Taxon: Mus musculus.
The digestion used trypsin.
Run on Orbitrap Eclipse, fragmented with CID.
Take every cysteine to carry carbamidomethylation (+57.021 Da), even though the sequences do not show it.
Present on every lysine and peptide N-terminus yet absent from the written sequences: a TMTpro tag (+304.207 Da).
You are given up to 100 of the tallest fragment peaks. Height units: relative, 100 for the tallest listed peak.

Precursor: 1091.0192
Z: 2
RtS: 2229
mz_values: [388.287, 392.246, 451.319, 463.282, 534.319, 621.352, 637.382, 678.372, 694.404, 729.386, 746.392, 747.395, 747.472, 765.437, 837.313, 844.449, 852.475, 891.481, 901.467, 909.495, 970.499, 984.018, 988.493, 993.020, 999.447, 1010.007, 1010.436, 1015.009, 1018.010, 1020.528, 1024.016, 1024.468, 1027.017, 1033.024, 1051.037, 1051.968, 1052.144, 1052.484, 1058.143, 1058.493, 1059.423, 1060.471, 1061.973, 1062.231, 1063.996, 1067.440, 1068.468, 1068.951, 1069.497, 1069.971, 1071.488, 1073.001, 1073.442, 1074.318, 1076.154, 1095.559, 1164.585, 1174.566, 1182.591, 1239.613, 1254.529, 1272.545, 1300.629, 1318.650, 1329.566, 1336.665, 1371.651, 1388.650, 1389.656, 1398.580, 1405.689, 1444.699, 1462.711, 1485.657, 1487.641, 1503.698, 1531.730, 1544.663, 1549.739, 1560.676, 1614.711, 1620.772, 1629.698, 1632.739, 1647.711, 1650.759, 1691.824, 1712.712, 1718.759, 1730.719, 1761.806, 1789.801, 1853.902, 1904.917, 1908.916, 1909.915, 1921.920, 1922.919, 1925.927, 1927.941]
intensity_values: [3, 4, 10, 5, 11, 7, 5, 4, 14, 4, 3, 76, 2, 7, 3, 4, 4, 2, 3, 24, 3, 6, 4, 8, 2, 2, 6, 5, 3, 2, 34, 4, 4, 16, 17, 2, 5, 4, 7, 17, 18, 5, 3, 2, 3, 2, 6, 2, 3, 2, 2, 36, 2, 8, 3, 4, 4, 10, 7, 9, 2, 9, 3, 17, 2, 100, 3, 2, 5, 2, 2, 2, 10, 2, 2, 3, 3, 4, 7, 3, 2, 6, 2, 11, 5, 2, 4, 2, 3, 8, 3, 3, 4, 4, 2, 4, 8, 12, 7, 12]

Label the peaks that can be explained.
[(451.319, "y1 +K"), (637.382, "y3 +GE"), (694.404, "y4 +G"), (765.437, "y5 +A"), (852.475, "y6 +S"), (909.495, "y7 +G"), (1095.559, "y9 +GE"), (1182.591, "y10 +S"), (1239.613, "y11 +G"), (1336.665, "y12 +P"), (1560.676, "y14 +GS(ph)"), (1647.711, "y15 +S"), (1718.759, "y16 +A"), (1789.801, "y17 +A"), (392.246, "b1 +S"), (463.282, "b2 +A"), (534.319, "b3 +A"), (621.352, "b4 +S"), (678.372, "b5 +G"), (999.447, "b8 +S(ph)PG"), (1272.545, "b11 +SGE"), (1329.566, "b12 +G"), (1487.641, "b14 +SA"), (1544.663, "b15 +G"), (1730.719, "b17 +GE"), (891.481, "y7-H2O"), (1020.528, "y8-H2O"), (1164.585, "y10-H2O"), (1318.650, "y12-H2O"), (1405.689, "y13-H3PO4"), (1485.657, "y13-H2O"), (1462.711, "y14-H3PO4"), (1549.739, "y15-H3PO4"), (1629.698, "y15-H2O"), (1620.772, "y16-H3PO4"), (1691.824, "y17-H3PO4"), (747.395, "b6-H3PO4"), (844.449, "b7-H3PO4"), (901.467, "b8-H3PO4"), (988.493, "b9-H3PO4"), (1068.468, "b9-H2O"), (1174.566, "b11-H3PO4"), (1254.529, "b11-H2O"), (1398.580, "b13-H2O"), (1389.656, "b14-H3PO4"), (1503.698, "b16-H3PO4"), (1632.739, "b17-H3PO4"), (1712.712, "b17-H2O")]

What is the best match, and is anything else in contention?
SAASGS(ph)PGSGEGSAGGEK
Reliability: firm